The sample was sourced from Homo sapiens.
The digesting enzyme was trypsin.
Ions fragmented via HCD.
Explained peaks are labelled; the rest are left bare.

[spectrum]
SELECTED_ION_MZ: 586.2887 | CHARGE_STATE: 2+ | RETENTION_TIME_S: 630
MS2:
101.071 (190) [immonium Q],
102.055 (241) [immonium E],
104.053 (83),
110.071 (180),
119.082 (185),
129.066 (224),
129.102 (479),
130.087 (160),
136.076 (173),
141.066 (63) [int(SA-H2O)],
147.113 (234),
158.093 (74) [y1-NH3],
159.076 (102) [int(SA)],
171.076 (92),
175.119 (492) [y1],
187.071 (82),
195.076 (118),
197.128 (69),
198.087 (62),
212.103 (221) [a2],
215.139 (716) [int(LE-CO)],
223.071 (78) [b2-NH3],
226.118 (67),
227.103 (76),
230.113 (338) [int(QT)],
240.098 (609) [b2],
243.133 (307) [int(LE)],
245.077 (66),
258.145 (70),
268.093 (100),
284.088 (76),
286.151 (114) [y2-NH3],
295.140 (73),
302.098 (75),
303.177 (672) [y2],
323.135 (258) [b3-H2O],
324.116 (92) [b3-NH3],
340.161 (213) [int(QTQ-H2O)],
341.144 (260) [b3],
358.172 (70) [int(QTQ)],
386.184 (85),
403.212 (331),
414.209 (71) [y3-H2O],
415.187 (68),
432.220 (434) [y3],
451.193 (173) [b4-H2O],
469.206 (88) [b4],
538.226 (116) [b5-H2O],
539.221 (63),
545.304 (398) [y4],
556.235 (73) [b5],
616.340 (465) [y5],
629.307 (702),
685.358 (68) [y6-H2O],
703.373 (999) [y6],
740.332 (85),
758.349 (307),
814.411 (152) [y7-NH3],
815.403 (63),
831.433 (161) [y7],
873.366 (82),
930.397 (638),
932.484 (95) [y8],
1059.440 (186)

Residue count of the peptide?
Residues: 10.

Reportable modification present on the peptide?
The answer is yes: cyclisation to pyroglutamate on the N-terminus.

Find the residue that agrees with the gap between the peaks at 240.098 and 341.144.
Peak-to-peak difference 101.046; matches threonine (T), residue mass 101.048.

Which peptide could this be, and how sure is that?
[Gln->pyro-Glu]-QQTQSALEQR
Est. probability: 99%